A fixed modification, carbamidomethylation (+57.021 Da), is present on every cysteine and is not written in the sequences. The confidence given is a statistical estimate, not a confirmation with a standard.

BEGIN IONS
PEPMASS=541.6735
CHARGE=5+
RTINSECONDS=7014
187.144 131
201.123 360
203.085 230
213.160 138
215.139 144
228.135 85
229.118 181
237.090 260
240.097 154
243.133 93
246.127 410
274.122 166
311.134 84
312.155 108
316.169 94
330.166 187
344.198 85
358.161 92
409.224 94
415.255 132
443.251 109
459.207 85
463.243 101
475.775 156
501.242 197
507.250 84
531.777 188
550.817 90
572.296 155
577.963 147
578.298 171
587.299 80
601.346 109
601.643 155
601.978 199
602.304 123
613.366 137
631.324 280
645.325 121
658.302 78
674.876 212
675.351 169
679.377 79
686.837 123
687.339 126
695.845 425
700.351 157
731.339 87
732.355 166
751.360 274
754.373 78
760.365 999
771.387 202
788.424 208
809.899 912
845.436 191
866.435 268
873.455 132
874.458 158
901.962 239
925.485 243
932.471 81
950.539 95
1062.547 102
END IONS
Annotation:
788.424 → y6
925.485 → y7
463.243 → y7^2+
1062.547 → y8
531.777 → y8^2+
631.324 → y10^2+
695.845 → y11^2+
760.365 → y12^2+
507.250 → y12^3+
809.899 → y13^2+
866.435 → y14^2+
577.963 → y14^3+
901.962 → y15^2+
601.643 → y15^3+
645.325 → y16^3+
215.139 → b2
330.166 → b3
443.251 → b4
572.296 → b5
700.351 → b6
771.387 → b7
587.299 → y9-NH3^2+
686.837 → y11-H2O^2+
687.339 → y11-NH3^2+
751.360 → y12-H2O^2+
312.155 → b3-H2O
187.144 → a2
415.255 → a4
201.123 → internal DI-CO
203.085 → internal AM
213.160 → internal LV
229.118 → internal DI
243.133 → internal IE
274.122 → internal AMA
316.169 → internal MAL
358.161 → internal DIE
459.207 → internal TDIE
578.298 → y14^3+ M+1
601.978 → y15^3+ M+1
Best hit: LTDIEQAMALVEEAQHHLEENKR, probability 90%; alternatively ITDIEQAMALVEEAQHHLEENKR, probability 10%
Mass alone cannot separate the I and L versions.
Modified residues: none
Monoisotopic mass: 2703.3286 Da
Mass error: +0.9 ppm
Share of listed intensity explained: 70%
Backbone bonds with an ion: 15 of 22
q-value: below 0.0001
Order not fixed by the main ion series: L1-T2, A14-Q15, L18-R23

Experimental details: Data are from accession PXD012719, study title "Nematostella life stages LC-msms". The biological source of the sample is Nematostella vectensis. Cleavage enzyme: trypsin. Note that the data were acquired on Q Exactive with HCD fragmentation.